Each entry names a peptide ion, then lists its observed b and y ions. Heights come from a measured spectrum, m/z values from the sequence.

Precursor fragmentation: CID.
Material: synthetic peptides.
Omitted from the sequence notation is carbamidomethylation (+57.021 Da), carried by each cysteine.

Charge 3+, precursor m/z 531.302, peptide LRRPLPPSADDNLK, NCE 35
213.650 : 20 <b_3^2>
245.137 : 10 <y_4^2>
260.197 : 50 <y_2>
262.177 : 20 <b_4^2>
270.192 : 20 <b_2>
302.650 : 10 <y_5^2>
318.719 : 70 <b_5^2>
338.169 : 10 <y_6^2>
367.245 : 30 <b_6^2>
374.240 : 240 <y_3>
381.685 : 10 <y_7^2>
415.772 : 30 <b_7^2>
426.294 : 60 <b_3>
430.211 : 40 <y_8^2>
459.288 : 70 <b_8^2>
478.738 : 200 <y_9^2>
489.267 : 300 <y_4>
494.806 : 120 <b_9^2>
523.346 : 160 <b_4>
552.320 : 650 <b_10^2>
583.806 : 50 <y_11^2>
604.294 : 20 <y_5>
609.833 : 1000 <b_11^2>
636.430 : 50 <b_5>
661.857 : 40 <y_12^2>
666.855 : 900 <b_12^2>
675.331 : 60 <y_6>
723.397 : 770 <b_13^2>
739.907 : 20 <y_13^2>
762.363 : 40 <y_7>
859.416 : 100 <y_8>
956.468 : 60 <y_9>

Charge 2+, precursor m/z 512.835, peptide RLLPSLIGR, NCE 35
175.119 : 270 <y_1>
232.140 : 90 <y_2>
270.192 : 80 <b_2>
321.700 : 90 <y_6^2>
340.726 : 10 <b_6^2>
345.224 : 70 <y_3>
378.242 : 20 <y_7^2>
383.277 : 350 <b_3>
458.309 : 70 <y_4>
480.329 : 20 <b_4>
545.341 : 70 <y_5>
567.361 : 170 <b_5>
642.393 : 1000 <y_6>
680.445 : 740 <b_6>
755.477 : 570 <y_7>
793.529 : 700 <b_7>
850.551 : 570 <b_8>
868.561 : 930 <y_8>

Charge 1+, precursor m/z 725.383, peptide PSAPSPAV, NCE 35
256.129 : 70 <b_3>
286.176 : 450 <y_3>
353.182 : 60 <b_4>
373.208 : 80 <y_4>
440.214 : 240 <b_5>
470.261 : 1000 <y_5>
537.267 : 40 <b_6>
541.298 : 310 <y_6>
608.304 : 590 <b_7>
628.330 : 120 <y_7>

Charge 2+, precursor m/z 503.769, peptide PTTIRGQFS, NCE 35
199.108 : 100 <b_2>
253.118 : 160 <y_2>
285.174 : 20 <b_5^2>
300.155 : 40 <b_3>
313.685 : 10 <b_6^2>
377.714 : 100 <b_7^2>
381.177 : 30 <y_3>
404.719 : 30 <y_7^2>
413.239 : 50 <b_4>
438.198 : 250 <y_4>
451.248 : 1000 <b_8^2>
455.243 : 30 <y_8^2>
569.341 : 100 <b_5>
594.299 : 140 <y_5>
626.362 : 30 <b_6>
707.383 : 270 <y_6>
754.421 : 270 <b_7>
808.431 : 480 <y_7>
901.489 : 90 <b_8>
909.479 : 180 <y_8>

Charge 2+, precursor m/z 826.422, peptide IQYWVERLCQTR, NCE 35
242.150 : 214 <b_2>
276.167 : 71 <y_2>
404.225 : 161 <y_3>
405.213 : 482 <b_3>
417.224 : 714 <y_6^2>
481.745 : 107 <y_7^2>
488.256 : 36 <b_7^2>
531.280 : 107 <y_8^2>
544.798 : 36 <b_8^2>
564.256 : 589 <y_4>
591.293 : 232 <b_4>
624.813 : 268 <b_9^2>
677.340 : 1000 <y_5>
688.843 : 71 <b_10^2>
690.361 : 196 <b_5>
705.851 : 768 <y_10^2>
739.366 : 125 <b_11^2>
769.880 : 125 <y_11^2>
819.404 : 125 <b_6>
833.441 : 250 <y_6>
962.484 : 71 <y_7>
975.505 : 482 <b_7>
1061.552 : 107 <y_8>
1088.589 : 339 <b_8>
1247.631 : 36 <y_9>
1248.619 : 268 <b_9>
1376.678 : 357 <b_10>
1410.695 : 54 <y_10>
1477.726 : 428 <b_11>

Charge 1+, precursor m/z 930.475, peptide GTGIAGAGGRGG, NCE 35
329.182 : 50 <b_4>
346.183 : 20 <y_4>
403.205 : 70 <y_5>
457.241 : 80 <b_6>
474.242 : 60 <y_6>
528.278 : 50 <b_7>
531.263 : 120 <y_7>
585.299 : 280 <b_8>
602.300 : 110 <y_8>
642.321 : 30 <b_9>
715.385 : 50 <y_9>
772.406 : 200 <y_10>
798.422 : 1000 <b_10>
855.443 : 240 <b_11>
873.454 : 190 <y_11>

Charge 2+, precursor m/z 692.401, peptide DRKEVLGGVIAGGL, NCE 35
246.145 : 70 <y_3>
272.135 : 40 <b_2>
317.182 : 150 <y_4>
399.727 : 40 <b_7^2>
400.230 : 70 <b_3>
428.238 : 60 <b_8^2>
430.266 : 170 <y_5>
477.772 : 240 <b_9^2>
529.334 : 160 <y_6>
534.314 : 360 <b_10^2>
556.837 : 190 <y_12^2>
569.833 : 680 <b_11^2>
586.356 : 70 <y_7>
598.343 : 320 <b_12^2>
626.854 : 850 <b_13^2>
628.341 : 420 <b_5>
634.888 : 1000 <y_13^2>
643.377 : 220 <y_8>
741.425 : 550 <b_6>
756.461 : 180 <y_9>
798.447 : 380 <b_7>
855.530 : 190 <y_10>
954.537 : 630 <b_9>
984.572 : 30 <y_11>
1067.621 : 530 <b_10>
1112.667 : 40 <y_12>
1138.658 : 90 <b_11>
1195.679 : 20 <b_12>
1252.701 : 30 <b_13>

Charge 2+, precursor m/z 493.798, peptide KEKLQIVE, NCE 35
148.060 : 89 <y_1>
247.129 : 240 <y_2>
258.145 : 51 <b_2>
360.213 : 38 <y_3>
370.737 : 76 <b_6^2>
386.240 : 63 <b_3>
420.271 : 1000 <b_7^2>
429.750 : 38 <y_7^2>
488.271 : 25 <y_4>
499.324 : 38 <b_4>
601.356 : 25 <y_5>
627.382 : 152 <b_5>
729.451 : 76 <y_6>
740.466 : 392 <b_6>
839.535 : 203 <b_7>
858.493 : 266 <y_7>

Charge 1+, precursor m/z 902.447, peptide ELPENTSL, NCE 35
434.225 : 20 <y_4>
583.272 : 20 <b_5>
660.320 : 1000 <y_6>
684.320 : 90 <b_6>
771.352 : 90 <b_7>
773.404 : 20 <y_7>

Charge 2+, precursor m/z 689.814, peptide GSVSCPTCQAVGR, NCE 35
232.140 : 80 <y_2>
244.129 : 10 <b_3>
331.209 : 80 <y_3>
402.246 : 60 <y_4>
444.721 : 60 <y_8^2>
491.192 : 100 <b_5>
530.305 : 60 <y_5>
568.253 : 220 <y_10^2>
617.787 : 70 <y_11^2>
661.303 : 10 <y_12^2>
791.383 : 50 <y_7>
849.323 : 20 <b_8>
888.436 : 1000 <y_8>
977.382 : 30 <b_9>
1048.419 : 190 <b_10>
1135.498 : 110 <y_10>
1147.487 : 170 <b_11>
1204.509 : 20 <b_12>

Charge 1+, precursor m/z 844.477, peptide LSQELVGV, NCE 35
329.182 : 20 <b_3>
458.225 : 80 <b_4>
516.303 : 20 <y_5>
571.309 : 260 <b_5>
644.361 : 20 <y_6>
670.377 : 1000 <b_6>
727.398 : 350 <b_7>

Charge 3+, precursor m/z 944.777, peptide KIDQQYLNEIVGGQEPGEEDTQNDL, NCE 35
357.213 : 60 <b_3>
361.172 : 30 <y_3>
485.272 : 40 <b_4>
489.230 : 20 <y_4>
502.264 : 30 <b_8^2>
566.785 : 230 <b_9^2>
590.278 : 50 <y_5>
613.330 : 80 <b_5>
623.327 : 180 <b_10^2>
672.862 : 330 <b_11^2>
701.372 : 100 <b_12^2>
705.305 : 60 <y_6>
729.883 : 60 <b_13^2>
776.394 : 170 <b_6>
834.348 : 130 <y_7>
858.434 : 1000 <b_15^2>
889.478 : 370 <b_7>
935.471 : 300 <b_17^2>
963.390 : 40 <y_8>
999.992 : 100 <b_18^2>
1003.521 : 110 <b_8>
1020.412 : 40 <y_9>
1064.513 : 130 <b_19^2>
1117.464 : 620 <y_10>
1122.027 : 70 <b_20^2>
1132.563 : 200 <b_9>
1172.551 : 100 <b_21^2>
1236.580 : 230 <b_22^2>
1245.647 : 120 <b_10>
1246.507 : 310 <y_11>
1293.601 : 180 <b_23^2>
1344.716 : 120 <b_11>
1351.115 : 90 <b_24^2>
1374.566 : 20 <y_12>
1401.737 : 30 <b_12>
1431.587 : 50 <y_13>
1458.759 : 20 <b_13>
1488.609 : 330 <y_14>
1586.817 : 10 <b_14>
1587.677 : 80 <y_15>
1715.860 : 20 <b_15>